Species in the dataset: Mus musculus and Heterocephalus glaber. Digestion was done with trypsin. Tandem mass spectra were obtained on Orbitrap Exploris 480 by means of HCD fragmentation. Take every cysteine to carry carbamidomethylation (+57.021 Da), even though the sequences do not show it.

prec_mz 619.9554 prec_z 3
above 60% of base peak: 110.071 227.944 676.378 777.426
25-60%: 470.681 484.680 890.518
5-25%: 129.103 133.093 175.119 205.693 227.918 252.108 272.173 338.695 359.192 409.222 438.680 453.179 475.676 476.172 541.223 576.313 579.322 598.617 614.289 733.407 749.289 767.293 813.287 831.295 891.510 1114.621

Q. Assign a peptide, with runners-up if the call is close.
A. HNNCM(+15.99)ASHLTPAVYAR, 99%

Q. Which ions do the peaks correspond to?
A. 110.071 is immonium H; 175.119 is y1; 252.108 is b2; 338.695 is y6²⁺; 409.222 is y3; 475.676 is b8-H2O²⁺; 476.172 is b8-NH3²⁺; 484.680 is b8²⁺; 541.223 is b9²⁺; 579.322 is y5; 614.289 is prec-NH3³⁺; 676.378 is y6; 767.293 is b7-CH4SO; 777.426 is y7; 813.287 is b7-H2O; 831.295 is b7; 890.518 is y8; 1114.621 is y10

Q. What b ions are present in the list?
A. b2, b7, b8 and b9.

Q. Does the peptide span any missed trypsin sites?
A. None present.

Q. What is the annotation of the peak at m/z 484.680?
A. It is b8²⁺ at m/z 484.680: the first 8 residues (HNNCMASH), charge 2+.

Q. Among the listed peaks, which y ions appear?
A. y1, y3, y5, y6, y7, y8 and y10.